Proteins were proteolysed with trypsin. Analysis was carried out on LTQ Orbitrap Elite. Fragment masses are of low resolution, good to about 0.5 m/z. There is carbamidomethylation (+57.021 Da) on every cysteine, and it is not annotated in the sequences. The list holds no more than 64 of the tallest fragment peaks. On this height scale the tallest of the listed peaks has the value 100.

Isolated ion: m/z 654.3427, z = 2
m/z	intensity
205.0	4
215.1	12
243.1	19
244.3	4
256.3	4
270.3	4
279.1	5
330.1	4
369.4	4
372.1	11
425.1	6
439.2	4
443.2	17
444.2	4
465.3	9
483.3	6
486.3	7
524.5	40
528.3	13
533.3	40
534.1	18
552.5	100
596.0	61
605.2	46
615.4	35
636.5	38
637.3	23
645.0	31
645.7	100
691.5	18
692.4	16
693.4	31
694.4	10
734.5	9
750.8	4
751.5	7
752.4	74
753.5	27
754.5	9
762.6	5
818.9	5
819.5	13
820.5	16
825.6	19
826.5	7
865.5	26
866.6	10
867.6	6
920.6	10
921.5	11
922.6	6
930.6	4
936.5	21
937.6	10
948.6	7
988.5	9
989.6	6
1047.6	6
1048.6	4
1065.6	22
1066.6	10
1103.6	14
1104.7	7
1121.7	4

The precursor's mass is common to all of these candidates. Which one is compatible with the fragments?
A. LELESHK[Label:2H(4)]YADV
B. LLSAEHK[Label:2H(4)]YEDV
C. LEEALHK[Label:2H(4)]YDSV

C. Matched b and y ions by option: 4 for A, 1 for B and 17 for C.

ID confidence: 99%
Annotated peaks: y2 205.0, a2 215.1, b2 243.1, b3 372.1, b4 443.2, b4+i 444.2, y4 483.3, y9-H2O^2 524.5, a5 528.3, y9^2 533.3, b9^2 552.5, b10^2 596.0, y5 615.4, prec-H2O^2 645.7, b6 693.4, b6+i 694.4, y6 752.4, y6+i 753.5, b7 825.6, b7+i 826.5, y7 865.5, y7+i 866.6, y8 936.5, y8+i 937.6, b8 988.5, b8+i 989.6, y9-H2O 1047.6, y9 1065.6, y9+i 1066.6, b9 1103.6, b9+i 1104.7